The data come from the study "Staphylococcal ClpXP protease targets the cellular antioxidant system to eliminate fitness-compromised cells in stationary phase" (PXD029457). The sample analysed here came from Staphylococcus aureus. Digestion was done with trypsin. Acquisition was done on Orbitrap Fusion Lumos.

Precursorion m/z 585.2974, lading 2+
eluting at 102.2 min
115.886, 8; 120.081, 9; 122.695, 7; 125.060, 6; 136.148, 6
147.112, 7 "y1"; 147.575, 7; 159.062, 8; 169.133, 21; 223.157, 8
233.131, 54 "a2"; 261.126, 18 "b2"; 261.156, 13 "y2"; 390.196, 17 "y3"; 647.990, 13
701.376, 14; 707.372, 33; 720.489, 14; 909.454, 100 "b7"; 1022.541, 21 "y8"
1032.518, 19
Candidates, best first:
- M[Oxidation]ILKYDENK | 99%
Molecular formula: C51H84N12O17S
Calculated mass: 1168.5798 Da
Precursor error: +0.4 ppm
Matched intensity: 57%
Bond coverage: 5 of 8
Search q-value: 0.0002
Protein match: Uncharacterized protein (EIG94_12895, A0A2I7Y913)
Protein positions: 1-9
Organism: Staphylococcus aureus
Order not fixed by the main ion series: L3-D6